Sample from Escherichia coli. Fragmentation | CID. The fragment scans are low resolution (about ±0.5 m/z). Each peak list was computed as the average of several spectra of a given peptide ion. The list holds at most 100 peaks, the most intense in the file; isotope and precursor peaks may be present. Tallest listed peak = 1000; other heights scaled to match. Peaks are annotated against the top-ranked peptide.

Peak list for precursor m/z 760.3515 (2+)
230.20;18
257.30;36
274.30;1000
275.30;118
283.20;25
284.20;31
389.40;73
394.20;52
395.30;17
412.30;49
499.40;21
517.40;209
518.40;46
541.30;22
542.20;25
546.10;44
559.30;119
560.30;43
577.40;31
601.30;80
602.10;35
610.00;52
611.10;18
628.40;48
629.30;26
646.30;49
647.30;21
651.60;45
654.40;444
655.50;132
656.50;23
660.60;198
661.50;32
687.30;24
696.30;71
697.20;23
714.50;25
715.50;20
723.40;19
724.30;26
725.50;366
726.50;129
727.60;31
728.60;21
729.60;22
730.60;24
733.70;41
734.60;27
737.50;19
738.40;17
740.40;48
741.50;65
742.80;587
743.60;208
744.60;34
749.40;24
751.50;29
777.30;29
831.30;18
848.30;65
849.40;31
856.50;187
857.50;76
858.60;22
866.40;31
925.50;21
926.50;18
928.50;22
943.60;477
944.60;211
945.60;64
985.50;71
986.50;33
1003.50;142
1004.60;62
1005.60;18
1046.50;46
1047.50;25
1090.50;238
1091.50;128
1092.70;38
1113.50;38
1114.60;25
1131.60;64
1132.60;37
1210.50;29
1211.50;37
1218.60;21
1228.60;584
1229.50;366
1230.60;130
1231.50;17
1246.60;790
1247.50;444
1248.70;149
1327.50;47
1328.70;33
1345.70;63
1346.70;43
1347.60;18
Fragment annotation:
274.30  y2
389.40  y3
517.40  y4
654.40  y5
725.50  y6
856.50  y7
943.60  y8
1090.50  y9
660.60  y11 2+
577.40  b5
866.40  b8
1003.50  b9
1131.60  b10
1246.60  b11
1345.70  b12
257.30  y2-NH3
499.40  y4-H2O
925.50  y8-H2O
284.20  b3-H2O
412.30  b4-H2O
559.30  b5-H2O
646.30  b6-H2O
985.50  b9-H2O
1113.50  b10-H2O
1228.60  b11-H2O
518.40  y4 isotope
655.50  y5 isotope
726.50  y6 isotope
857.50  y7 isotope
944.60  y8 isotope
1004.60  b9 isotope
1091.50  y9 isotope
1132.60  b10 isotope
1229.50  b11-H2O isotope
1247.50  b11 isotope
1346.70  b12 isotope
Suggested sequence: EATQFSMAHQDVR
Confidence: 99%
Modifications: none; Elemental formula: C63H98N20O22S; Theoretical neutral mass: 1518.6885 Da; Bonds covered: 10 of 12; Organism: Escherichia coli